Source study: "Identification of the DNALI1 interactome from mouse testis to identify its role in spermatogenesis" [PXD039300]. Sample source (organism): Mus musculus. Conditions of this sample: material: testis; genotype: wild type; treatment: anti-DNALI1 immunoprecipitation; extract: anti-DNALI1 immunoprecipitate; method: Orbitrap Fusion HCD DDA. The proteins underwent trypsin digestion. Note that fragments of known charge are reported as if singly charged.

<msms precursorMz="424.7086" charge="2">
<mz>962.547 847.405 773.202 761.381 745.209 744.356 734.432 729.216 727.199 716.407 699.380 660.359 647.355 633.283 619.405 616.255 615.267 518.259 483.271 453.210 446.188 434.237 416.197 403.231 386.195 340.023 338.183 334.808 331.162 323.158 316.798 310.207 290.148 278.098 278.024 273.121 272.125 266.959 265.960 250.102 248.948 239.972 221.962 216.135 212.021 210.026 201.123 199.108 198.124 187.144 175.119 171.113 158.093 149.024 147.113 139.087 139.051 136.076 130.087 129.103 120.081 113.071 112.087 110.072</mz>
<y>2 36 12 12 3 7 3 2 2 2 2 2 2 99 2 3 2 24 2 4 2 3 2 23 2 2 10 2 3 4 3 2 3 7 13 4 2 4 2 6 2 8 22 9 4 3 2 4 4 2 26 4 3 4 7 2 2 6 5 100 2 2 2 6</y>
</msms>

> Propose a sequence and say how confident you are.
{"SKDDIDR": 0.99}

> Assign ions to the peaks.
175.119 y1 | 290.148 y2 | 403.231 y3 | 518.259 y4 | 633.283 y5 | 761.381 y6 | 216.135 b2 | 331.162 b3 | 446.188 b4 | 158.093 y1-NH3 | 273.121 y2-NH3 | 616.255 y5-NH3 | 744.356 y6-NH3 | 198.124 b2-H2O | 199.108 b2-NH3 | 416.197 parent-NH3++ | 112.087 immonium R-NH3